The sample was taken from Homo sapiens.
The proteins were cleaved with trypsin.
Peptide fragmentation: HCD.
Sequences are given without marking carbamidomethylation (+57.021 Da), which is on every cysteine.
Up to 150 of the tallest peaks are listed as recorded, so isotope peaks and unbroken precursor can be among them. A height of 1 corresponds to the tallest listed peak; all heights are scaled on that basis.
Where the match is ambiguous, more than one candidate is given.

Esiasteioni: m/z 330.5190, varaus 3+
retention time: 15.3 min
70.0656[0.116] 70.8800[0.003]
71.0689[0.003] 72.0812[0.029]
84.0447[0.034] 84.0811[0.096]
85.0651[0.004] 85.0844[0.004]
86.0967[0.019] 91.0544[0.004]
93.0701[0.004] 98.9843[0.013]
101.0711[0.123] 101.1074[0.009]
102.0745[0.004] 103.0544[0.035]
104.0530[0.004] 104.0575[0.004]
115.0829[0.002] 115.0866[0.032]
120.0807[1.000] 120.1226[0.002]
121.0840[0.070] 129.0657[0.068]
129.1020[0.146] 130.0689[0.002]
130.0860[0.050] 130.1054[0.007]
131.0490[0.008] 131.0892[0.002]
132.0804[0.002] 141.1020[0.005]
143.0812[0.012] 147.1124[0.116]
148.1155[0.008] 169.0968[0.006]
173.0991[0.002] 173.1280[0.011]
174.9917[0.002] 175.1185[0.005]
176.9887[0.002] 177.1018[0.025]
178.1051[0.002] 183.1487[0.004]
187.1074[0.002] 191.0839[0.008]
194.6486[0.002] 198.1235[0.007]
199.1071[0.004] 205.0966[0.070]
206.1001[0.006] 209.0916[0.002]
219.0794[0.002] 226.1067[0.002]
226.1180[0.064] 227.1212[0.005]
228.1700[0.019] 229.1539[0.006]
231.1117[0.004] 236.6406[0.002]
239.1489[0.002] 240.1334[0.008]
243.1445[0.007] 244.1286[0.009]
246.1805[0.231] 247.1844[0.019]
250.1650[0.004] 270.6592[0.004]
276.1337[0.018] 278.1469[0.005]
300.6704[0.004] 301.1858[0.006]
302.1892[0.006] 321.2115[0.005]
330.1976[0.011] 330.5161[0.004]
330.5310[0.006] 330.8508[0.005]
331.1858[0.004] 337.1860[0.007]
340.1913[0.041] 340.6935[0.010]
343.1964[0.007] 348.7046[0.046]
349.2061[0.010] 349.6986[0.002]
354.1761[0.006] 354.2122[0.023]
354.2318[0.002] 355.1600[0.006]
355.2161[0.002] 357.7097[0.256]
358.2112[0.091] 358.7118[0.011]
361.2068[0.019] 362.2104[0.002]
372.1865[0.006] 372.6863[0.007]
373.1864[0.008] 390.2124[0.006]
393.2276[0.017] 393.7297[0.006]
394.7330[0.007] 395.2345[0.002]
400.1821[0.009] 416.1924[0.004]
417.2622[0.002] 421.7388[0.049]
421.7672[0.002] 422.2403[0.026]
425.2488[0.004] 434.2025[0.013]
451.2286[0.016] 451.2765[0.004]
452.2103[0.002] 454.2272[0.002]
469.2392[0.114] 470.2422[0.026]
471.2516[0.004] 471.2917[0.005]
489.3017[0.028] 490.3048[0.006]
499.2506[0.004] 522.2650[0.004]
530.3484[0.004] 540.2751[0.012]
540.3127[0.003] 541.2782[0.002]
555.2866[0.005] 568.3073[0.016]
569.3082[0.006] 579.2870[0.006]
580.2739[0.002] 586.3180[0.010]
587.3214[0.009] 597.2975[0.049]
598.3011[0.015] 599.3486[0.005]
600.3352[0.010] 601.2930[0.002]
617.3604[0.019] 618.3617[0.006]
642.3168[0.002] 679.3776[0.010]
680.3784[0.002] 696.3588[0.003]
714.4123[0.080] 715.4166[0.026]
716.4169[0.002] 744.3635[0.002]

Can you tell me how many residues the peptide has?
It has 9 residues.

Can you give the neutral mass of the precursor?
From (m/z − 1.00728) × 3 we get 988.535 Da.

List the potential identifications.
{"FGAPQKDVK": "99%"}

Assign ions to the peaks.
- 70.0656: P immonium
- 71.0689: P immonium iso1
- 72.0812: V immonium
- 84.0447: Q-NH3 immonium
- 84.0811: K-NH3 immonium
- 85.0844: K-NH3 immonium iso1
- 101.0711: Q immonium
- 101.1074: K immonium
- 102.0745: Q immonium iso1
- 115.0829: y(2)-NH3++
- 120.0807: F immonium
- 121.0840: F immonium iso1
- 129.0657: int(GA)
- 129.1020: y(1)-H2O
- 130.0689: int(GA) iso1
- 130.0860: y(1)-NH3
- 130.1054: y(1)-H2O iso1
- 131.0892: y(1)-NH3 iso1
- 141.1020: int(AP-CO)
- 147.1124: y(1)
- 148.1155: y(1) iso1
- 169.0968: int(AP)
- 177.1018: a(2)
- 178.1051: a(2) iso1
- 198.1235: int(PQ-CO)
- 205.0966: b(2)
- 206.1001: b(2) iso1
- 226.1180: int(PQ)
- 227.1212: int(PQ) iso1
- 228.1700: y(2)-H2O
- 229.1539: y(2)-NH3
- 236.6406: y(4)-NH3++
- 244.1286: int(KD)
- 246.1805: y(2)
- 247.1844: y(2) iso1
- 276.1337: b(3)
- 300.6704: y(5)-NH3++
- 330.5161: precursor+++
- 330.8508: precursor+++ iso1
- 331.1858: precursor+++ iso2
- 343.1964: y(3)-H2O
- 348.7046: y(6)-H2O++
- 349.2061: y(6)-H2O++ iso1
- 354.1761: int(GAPQ)
- 354.2122: int(PQK)
- 355.2161: int(PQK) iso1
- 357.7097: y(6)++
- 358.2112: y(6)++ iso1
- 358.7118: y(6)++ iso2
- 361.2068: y(3)
- 362.2104: y(3) iso1
- 372.1865: int(QKD)
- 372.6863: b(7)++
- 373.1864: b(4)
- 393.2276: y(7)++
- 393.7297: y(7)++ iso1
- 421.7388: y(8)++
- 422.2403: y(8)++ iso1
- 425.2488: int(APQK)
- 469.2392: int(PQKD)
- 470.2422: int(PQKD) iso1
- 471.2516: int(QKDV)
- 471.2917: y(4)-H2O
- 489.3017: y(4)
- 490.3048: y(4) iso1
- 568.3073: int(PQKDV)
- 569.3082: int(PQKDV) iso1
- 599.3486: y(5)-H2O
- 600.3352: y(5)-NH3
- 617.3604: y(5)
- 618.3617: y(5) iso1
- 714.4123: y(6)
- 715.4166: y(6) iso1
- 716.4169: y(6) iso2
- 744.3635: b(7)

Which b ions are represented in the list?
b2, b3, b4 and b7.

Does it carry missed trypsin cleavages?
The missed-cleavage count is 1, with no cut after K6.